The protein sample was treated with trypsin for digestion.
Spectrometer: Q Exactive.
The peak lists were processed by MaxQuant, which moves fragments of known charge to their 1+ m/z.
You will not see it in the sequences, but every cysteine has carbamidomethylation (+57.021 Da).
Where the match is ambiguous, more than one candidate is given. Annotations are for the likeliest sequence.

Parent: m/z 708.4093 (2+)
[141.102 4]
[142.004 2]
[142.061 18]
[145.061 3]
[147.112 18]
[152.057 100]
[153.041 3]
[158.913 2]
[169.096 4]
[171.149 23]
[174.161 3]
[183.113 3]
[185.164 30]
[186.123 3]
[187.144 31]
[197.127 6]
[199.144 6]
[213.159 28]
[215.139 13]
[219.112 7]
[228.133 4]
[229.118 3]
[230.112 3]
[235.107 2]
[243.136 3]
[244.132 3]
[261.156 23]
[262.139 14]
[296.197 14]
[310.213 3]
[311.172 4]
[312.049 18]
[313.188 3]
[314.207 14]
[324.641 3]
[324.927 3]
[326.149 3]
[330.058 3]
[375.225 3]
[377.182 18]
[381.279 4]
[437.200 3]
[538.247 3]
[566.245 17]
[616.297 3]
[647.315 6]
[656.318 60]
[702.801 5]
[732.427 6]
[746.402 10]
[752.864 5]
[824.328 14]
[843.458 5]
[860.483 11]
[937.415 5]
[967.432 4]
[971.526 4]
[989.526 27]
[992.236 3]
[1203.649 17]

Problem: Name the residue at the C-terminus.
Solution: Lysine, symbol K.

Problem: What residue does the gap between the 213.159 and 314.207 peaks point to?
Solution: The gap amounts to 101.048; the matching residue is threonine (T) at residue mass 101.048.

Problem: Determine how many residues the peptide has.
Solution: 13 residues long.

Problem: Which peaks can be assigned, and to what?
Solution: 185.164 is a2+; 213.159 is b2+; 989.526 is y9+; 261.156 is y2+; 147.112 is y1+; 1203.649 is y11+; 314.207 is b3+; 296.197 is b3-H2O+; 860.483 is y8+; 732.427 is y7+; 843.458 is y8-NH3+; 971.526 is y9-H2O+; 244.132 is y2-NH3+

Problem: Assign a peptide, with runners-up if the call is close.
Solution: VLTIEQSSALINK (99%)